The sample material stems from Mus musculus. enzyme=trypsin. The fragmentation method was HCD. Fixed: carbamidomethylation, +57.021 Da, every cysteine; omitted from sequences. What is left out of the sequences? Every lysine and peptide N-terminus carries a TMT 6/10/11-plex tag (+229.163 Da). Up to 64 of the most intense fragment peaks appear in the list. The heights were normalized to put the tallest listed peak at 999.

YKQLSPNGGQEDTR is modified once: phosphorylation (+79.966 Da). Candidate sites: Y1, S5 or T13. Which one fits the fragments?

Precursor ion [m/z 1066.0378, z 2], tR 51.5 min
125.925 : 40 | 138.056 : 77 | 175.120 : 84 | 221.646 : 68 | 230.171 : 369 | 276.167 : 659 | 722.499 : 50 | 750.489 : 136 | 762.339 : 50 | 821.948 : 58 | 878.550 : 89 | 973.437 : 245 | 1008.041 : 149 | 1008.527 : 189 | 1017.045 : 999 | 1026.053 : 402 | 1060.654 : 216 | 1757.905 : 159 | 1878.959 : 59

The modified residue is S5: YKQLS(ph)PNGGQEDTR. ion(s): b2+ at 750.489 and b3+ at 878.550 | fits: S5 | does not fit: Y1. A fit to y2+ at 276.167, y7+ at 762.339 and y9+ at 973.437 is obtained with S5 and not with T13.

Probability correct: 99%
Ions assigned: parent-H3PO4++ 1017.05; y2+ 276.17; cleaved tag 230.17; y9+ 973.44; b5-H3PO4+ 1060.65; b2+ 750.49; b3+ 878.55; y1+ 175.12; b11-H3PO4++ 821.95; a2+ 722.50; y7+ 762.34